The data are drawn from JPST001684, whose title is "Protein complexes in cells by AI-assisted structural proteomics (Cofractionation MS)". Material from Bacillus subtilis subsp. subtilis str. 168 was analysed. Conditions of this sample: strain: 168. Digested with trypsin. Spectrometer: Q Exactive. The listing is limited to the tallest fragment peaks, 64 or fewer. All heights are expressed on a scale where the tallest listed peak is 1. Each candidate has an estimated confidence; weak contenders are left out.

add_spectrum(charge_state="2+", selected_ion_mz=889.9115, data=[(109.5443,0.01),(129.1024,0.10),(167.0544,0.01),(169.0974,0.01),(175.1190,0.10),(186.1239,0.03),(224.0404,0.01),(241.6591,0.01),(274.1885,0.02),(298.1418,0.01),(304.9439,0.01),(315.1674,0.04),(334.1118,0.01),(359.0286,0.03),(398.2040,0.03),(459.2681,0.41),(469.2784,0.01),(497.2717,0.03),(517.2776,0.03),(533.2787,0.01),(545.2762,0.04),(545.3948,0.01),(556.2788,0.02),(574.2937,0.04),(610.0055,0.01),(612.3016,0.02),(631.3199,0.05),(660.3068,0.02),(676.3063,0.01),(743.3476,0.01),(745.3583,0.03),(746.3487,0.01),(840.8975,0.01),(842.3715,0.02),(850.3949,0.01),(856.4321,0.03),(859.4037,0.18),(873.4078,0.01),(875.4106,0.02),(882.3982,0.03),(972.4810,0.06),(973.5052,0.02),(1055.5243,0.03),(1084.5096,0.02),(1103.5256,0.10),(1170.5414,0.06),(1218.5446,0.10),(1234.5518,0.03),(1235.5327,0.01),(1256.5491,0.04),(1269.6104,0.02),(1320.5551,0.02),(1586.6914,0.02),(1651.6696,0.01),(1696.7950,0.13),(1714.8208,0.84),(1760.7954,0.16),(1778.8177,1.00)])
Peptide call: KGEM(ox)VDMINNGNGEVR (prob. 0.55); or KGEMVDM(ox)INNGNGEVR (prob. 0.45)
The site of the modification is ambiguous.
Source protein: Translational GTPase TypA (typA, A0AC62A2S1)
Interpreted peaks for the leading candidate: 175.1190: y1, 274.1885: y2, 574.2937: y5, 631.3199: y6, 745.3583: y7, 859.4037: y8, 972.4810: y9, 1103.5256: y10, 1218.5446: y11, 186.1239: b2, 315.1674: b3, 676.3063: b6, 556.2788: y5-H2O, 842.3715: y8-NH3, 169.0974: b2-NH3, 298.1418: b3-NH3, 398.2040: b4-CH4SO, 497.2717: b5-CH4SO, 612.3016: b6-CH4SO, 1084.5096: b10-CH4SO, 1586.6914: b15-H2O, 1778.8177: p